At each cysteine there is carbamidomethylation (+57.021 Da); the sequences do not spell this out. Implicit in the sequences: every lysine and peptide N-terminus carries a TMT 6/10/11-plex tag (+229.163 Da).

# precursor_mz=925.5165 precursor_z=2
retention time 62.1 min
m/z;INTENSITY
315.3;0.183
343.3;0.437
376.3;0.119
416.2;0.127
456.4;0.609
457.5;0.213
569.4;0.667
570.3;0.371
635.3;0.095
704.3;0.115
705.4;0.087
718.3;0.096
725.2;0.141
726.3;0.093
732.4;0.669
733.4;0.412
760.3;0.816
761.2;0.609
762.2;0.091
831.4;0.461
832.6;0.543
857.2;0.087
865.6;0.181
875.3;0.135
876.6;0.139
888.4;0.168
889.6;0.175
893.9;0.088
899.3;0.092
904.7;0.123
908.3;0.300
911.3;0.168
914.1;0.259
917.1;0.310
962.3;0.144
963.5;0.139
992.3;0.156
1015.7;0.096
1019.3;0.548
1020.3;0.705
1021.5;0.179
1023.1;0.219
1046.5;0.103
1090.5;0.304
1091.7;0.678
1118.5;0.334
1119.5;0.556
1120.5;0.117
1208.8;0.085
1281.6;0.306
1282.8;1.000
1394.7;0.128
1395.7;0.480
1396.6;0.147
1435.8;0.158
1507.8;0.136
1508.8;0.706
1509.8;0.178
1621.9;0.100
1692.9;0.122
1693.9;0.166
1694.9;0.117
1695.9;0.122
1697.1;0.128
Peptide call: ILLYVGSDSQEALGR
How sure: 0.99
Modifications: only the fixed ones | Calculated monoisotopic mass: 1849.0148 Da | Precursor mass error: +2.0 ppm | Share of listed intensity explained: 39% | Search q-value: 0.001 | Protein match: Biotin--protein ligase (HLCS, P50747) | Order taken from the database: S9-E11, A12-R15
Marked peaks:
  315.3 a1
  343.3 b1
  416.2 y4
  456.4 b2
  457.5 b2 M+1
  569.4 b3
  704.3 a4
  732.4 b4
  733.4 b4 M+1
  760.3 y7
  831.4 b5
  875.3 y8
  888.4 b6
  962.3 y9
  1019.3 y10
  1090.5 b8
  1118.5 y11
  1281.6 y12
  1394.7 y13
  1507.8 y14

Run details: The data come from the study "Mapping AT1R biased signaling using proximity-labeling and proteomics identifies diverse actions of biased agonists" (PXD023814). Sample species: Homo sapiens. The sample: material: cells (streptavidin-enriched proximity-labeled proteins); genotype: doxycycline-inducible AT1R-APEX overexpression; extract: biotin-streptavidin enrichment; method: TMT multiplexed labeling, Orbitrap. The protease used was trypsin. Frag. method: CID. Fragment tolerance: 0.5 m/z.